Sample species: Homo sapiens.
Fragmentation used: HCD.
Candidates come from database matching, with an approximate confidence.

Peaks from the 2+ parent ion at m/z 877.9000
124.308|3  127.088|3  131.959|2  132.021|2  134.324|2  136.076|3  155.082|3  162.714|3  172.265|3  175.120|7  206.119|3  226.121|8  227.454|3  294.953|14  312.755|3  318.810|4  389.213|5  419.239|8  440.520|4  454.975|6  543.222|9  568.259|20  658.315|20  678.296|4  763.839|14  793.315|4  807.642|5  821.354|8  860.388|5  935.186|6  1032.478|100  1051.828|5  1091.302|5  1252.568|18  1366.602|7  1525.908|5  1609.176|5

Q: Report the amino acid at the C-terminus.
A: The residue is arginine (R).

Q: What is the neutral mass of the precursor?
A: The m/z less the proton mass (1.00728), all multiplied by 2, is 1753.785 Da.

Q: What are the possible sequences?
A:
* GPAYNGYPGGYPGDVDR	99%

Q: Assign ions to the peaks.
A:
ion	m/z
a2	127.088
imm Y	136.076
b2	155.082
y1	175.120
b3	226.121
y3	389.213
b6-NH3	543.222
y6	658.315
y8-H2O	860.388
y10	1032.478
y12	1252.568
y13	1366.602

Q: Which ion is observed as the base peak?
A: The ion at m/z 1032.478 is y10, corresponding to the last 10 residues (PGGYPGDVDR), charge 1+.

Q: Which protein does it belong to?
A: Lipolysis-stimulated lipoprotein receptor (LSR, Q86X29), residues 346 to 362.

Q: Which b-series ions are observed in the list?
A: b2 and b3.